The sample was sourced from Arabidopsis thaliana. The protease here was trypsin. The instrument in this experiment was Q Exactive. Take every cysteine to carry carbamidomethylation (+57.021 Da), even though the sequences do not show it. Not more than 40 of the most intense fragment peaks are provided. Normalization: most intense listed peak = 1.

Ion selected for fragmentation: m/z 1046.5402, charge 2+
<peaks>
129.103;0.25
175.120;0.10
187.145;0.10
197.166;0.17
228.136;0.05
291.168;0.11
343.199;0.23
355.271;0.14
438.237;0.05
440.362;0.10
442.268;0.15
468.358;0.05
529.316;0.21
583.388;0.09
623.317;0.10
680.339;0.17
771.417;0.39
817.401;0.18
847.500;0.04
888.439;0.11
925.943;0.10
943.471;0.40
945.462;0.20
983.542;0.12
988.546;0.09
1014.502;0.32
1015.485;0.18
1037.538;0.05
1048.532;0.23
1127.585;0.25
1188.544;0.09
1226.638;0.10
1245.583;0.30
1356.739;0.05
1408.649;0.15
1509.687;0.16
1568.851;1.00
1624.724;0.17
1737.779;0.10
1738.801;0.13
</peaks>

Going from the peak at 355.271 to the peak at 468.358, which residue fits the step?
The spacing comes out at 113.087. That corresponds to leucine or isoleucine (L/I), residue mass 113.084.

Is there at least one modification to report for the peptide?
No, none to report.

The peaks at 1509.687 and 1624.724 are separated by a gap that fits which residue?
The gap is 115.037, which matches aspartate (D), residue mass 115.027.

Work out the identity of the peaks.
y3: 291.168
y4: 438.237
y7: 623.317
y8: 680.339
y9: 817.401
y10: 888.439
y11: 945.462
y14: 1245.583
y15: 1408.649
y16: 1509.687
y17: 1624.724
y19++: 925.943
b3: 355.271
b4: 468.358
b5: 583.388
b7: 847.500
y1-H2O: 129.103
a4: 440.362
p-H2O++: 1037.538

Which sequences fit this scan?
KIIIDTYGGWGAHGGGAFSGK 99%